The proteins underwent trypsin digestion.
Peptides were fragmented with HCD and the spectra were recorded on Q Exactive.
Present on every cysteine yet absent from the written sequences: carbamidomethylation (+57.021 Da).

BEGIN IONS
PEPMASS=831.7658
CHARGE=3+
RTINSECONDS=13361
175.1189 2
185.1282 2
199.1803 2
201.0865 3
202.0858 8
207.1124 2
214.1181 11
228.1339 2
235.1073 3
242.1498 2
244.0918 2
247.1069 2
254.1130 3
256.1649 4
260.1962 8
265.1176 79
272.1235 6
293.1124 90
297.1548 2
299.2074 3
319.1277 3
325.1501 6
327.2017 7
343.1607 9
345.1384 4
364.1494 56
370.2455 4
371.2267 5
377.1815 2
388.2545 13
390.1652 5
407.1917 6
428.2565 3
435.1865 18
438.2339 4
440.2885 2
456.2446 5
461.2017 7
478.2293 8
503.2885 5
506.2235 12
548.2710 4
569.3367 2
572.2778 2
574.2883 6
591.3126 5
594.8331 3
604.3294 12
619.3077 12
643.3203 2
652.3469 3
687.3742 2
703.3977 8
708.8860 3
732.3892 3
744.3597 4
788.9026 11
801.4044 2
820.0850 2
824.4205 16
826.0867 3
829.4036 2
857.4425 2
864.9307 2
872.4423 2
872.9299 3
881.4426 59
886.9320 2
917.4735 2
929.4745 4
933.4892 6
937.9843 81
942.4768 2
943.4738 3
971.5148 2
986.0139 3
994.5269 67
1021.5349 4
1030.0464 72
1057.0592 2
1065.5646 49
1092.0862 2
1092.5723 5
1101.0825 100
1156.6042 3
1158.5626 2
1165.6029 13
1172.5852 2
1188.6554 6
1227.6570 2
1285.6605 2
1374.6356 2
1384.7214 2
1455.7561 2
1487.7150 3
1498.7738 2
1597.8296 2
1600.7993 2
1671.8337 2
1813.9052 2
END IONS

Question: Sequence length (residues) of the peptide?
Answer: Peptide length = 22 residues.

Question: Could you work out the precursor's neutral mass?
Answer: 2492.276 Da; that is (m/z − 1.00728) times 3.

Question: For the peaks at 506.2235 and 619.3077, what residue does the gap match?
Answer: The two peaks differ by 113.0842; this matches leucine or isoleucine (L/I), residue mass 113.0841.

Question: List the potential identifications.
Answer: YEAAALLNACLDRVTEVTDQLK
Match probability: 0.90

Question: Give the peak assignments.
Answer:
internal-AL 185.1282
internal-EA 201.0865
internal-AAA 214.1181
internal-LN 228.1339
internal-QL 242.1498
internal-DQ 244.0918
internal-EAA-H2O 254.1130
internal-AAL 256.1649
y2 260.1962
a2 265.1176
internal-EAA 272.1235
b2 293.1124
internal-AAAL 327.2017
internal-EAAA 343.1607
internal-TDQ 345.1384
b3 364.1494
y3-H2O 370.2455
y3-NH3 371.2267
y3 388.2545
a4 407.1917
b4 435.1865
a5 478.2293
b5 506.2235
a6 591.3126
y10 2+ 594.8331
y5 604.3294
b6 619.3077
y11 2+ 652.3469
y6 703.3977
y12 2+ 708.8860
b7 732.3892
y13 2+ 788.9026
y14 2+ 824.4205
p-NH3 3+ 826.0867
b8-NH3 829.4036
y15-H2O 2+ 872.4423
y15-NH3 2+ 872.9299
y15 2+ 881.4426
b16-H2O 2+ 886.9320
b9 917.4735
y16-NH3 2+ 929.4745
y8 933.4892
y16 2+ 937.9843
y17-NH3 2+ 986.0139
y17 2+ 994.5269
y18-NH3 2+ 1021.5349
y18 2+ 1030.0464
y19-NH3 2+ 1057.0592
y19 2+ 1065.5646
y20-H2O 2+ 1092.0862
y20-NH3 2+ 1092.5723
y20 2+ 1101.0825
y21-H2O 2+ 1156.6042
y21 2+ 1165.6029
b11-H2O 1172.5852
y10 1188.6554

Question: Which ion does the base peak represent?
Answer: At m/z 1101.0825: y20 2+, corresponding to the last 20 residues (AAALLNACLDRVTEVTDQLK), charge 2+.